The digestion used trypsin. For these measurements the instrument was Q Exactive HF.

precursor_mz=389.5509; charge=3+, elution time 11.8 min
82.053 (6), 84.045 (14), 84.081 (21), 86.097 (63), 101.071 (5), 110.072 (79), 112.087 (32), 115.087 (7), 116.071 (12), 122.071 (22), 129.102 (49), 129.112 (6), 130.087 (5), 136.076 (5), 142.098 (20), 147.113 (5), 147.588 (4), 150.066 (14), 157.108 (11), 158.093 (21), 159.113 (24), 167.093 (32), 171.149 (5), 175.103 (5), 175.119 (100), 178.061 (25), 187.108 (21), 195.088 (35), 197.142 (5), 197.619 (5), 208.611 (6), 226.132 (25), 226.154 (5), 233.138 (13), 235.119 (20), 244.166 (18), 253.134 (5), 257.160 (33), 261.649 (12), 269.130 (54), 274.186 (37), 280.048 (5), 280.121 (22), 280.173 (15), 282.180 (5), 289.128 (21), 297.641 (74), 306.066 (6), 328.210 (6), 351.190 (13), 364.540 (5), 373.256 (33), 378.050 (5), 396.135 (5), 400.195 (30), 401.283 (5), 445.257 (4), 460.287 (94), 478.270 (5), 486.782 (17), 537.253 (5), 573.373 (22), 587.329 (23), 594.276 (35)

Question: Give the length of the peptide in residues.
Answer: Number of residues: 10.

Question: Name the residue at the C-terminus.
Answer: Arginine, written R.

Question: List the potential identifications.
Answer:
  GHRQDLSVVR: 0.99

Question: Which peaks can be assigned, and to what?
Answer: 175.119 [y1] | 460.287 [y4] | 110.072 [imm(H)] | 297.641 [b5^2] | 86.097 [imm(L/I)] | 274.186 [y2] | 594.276 [b5] | 195.088 [b2] | 373.256 [y3] | 257.160 [y2-NH3] | 167.093 [a2] | 112.087 [imm(R-NH3)] | 400.195 [internal RQD] | 159.113 [internal SV-CO] | 573.373 [y5] | 289.128 [b5-NH3^2] | 158.093 [y1-NH3] | 187.108 [internal SV] | 486.782 [y8^2] | 84.045 [imm(Q-NH3)] | 351.190 [b3] | 157.108 [y1-H2O] | 129.112 [imm(R)] | 478.270 [y8-NH3^2] | 537.253 [internal HRQD] | 101.071 [imm(Q)]